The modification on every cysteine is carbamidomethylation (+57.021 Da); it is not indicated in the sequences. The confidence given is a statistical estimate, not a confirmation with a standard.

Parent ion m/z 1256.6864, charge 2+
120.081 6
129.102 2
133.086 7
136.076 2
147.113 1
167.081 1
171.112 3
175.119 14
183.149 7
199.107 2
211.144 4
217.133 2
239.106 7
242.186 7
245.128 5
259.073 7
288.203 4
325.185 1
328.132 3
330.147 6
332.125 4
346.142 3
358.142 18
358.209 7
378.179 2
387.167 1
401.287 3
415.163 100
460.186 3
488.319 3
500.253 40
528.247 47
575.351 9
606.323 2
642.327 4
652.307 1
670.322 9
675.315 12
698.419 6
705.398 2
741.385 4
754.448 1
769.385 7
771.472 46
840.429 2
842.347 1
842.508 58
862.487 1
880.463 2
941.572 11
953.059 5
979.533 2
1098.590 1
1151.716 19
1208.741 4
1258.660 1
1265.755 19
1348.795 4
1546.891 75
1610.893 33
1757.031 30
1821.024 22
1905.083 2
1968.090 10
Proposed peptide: QM(+15.99)VGIFPLPTM(+15.99)GGPLVAPVSSLLR
How sure: 99%
Close rivals: -
Calculated mass: 2511.3593 Da
Precursor error: -0.4 ppm
Explained intensity: 82%
Cleavages seen: 15 of 23
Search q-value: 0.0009
Order not fixed by the main ion series: Q1-I5, P9-M11, P14-L15, P18-V19
Peaks accounted for: 120.08 (imm. F); 171.11 (int. GI); 175.12 (y1); 183.15 (int. PL-CO); 199.11 (int. PT); 211.14 (int. PL); 217.13 (int. FP-CO); 245.13 (int. FP); 259.07 (b2-NH3); 288.20 (y2); 325.19 (int. GGPL); 328.13 (int. PTM(+15.99)-H2O); 346.14 (int. PTM(+15.99)); 358.14 (b3-NH3); 358.21 (int. IFP); 401.29 (y3); 415.16 (b4-NH3); 460.19 (int. PTM(+15.99)GG); 488.32 (y4); 528.25 (b5-NH3); 575.35 (y5); 675.32 (b6-NH3); 754.45 (y7-NH3); 771.47 (y7); 842.51 (y8); 862.49 (y17^2); 941.57 (y9); 1151.72 (y11); 1208.74 (y12); 1265.76 (y13); 1348.80 (y14-CH4SO); 1546.89 (y16-CH4SO); 1610.89 (y16); 1757.03 (y18-CH4SO); 1821.02 (y18); 1968.09 (y19)

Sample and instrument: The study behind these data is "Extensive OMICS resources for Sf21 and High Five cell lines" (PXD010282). Species listed for the study: Spodoptera frugiperda and Trichoplusia ni. Proteolysis: trypsin. Fragment m/z values are singly charged equivalents where a charge could be assigned, and as recorded otherwise.